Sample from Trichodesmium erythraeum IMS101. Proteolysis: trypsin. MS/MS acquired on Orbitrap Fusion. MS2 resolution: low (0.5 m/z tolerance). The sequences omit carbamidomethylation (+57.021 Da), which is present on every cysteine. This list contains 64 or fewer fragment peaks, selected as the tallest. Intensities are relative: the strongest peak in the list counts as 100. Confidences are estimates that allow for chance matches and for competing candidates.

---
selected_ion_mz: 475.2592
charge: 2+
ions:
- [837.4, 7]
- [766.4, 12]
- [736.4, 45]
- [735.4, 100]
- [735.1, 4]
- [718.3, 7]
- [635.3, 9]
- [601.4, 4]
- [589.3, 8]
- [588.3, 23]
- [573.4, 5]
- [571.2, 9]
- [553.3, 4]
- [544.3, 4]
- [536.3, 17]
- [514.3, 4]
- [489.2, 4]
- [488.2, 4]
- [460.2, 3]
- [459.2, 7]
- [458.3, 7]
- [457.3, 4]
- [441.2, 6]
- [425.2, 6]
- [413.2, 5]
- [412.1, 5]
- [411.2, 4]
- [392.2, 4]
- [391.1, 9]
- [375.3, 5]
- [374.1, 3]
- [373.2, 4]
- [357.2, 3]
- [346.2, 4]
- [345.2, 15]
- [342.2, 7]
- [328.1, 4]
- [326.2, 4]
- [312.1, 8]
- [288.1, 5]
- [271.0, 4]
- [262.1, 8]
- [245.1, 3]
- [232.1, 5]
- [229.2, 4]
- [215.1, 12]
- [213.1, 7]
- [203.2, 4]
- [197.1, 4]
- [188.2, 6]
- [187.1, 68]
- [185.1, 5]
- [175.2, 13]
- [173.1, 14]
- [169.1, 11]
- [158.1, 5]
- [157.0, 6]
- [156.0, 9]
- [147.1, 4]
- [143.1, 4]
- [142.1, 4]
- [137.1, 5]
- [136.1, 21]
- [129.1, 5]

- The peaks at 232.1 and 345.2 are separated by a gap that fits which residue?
  Subtraction gives 113.1, which matches the residue mass of leucine or isoleucine (L/I) (113.1).

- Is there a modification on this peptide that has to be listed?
  Nope.

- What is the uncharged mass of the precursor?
  Take the m/z, subtract 1.00728, multiply what remains by 2, and you get 948.504 Da.

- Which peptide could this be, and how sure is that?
  TIFNELGR
Reliability: very high
Alternatives: nothing close

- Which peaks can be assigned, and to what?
  175.2 y1, 187.1 a2, 197.1 b2-H2O, 215.1 b2, 232.1 y2, 345.2 y3, 457.3 y4-NH3, 458.3 b4-H2O, 571.2 y5-NH3, 588.3 y5, 589.3 y5 isotope, 735.4 y6, 736.4 y6 isotope

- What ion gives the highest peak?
  m/z 735.4 is assigned as y6, that is, the last 6 residues (FNELGR), charge 1+.

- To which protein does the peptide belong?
  ABC-1 (Tery_3425, Q10Z03), residues 452 to 459.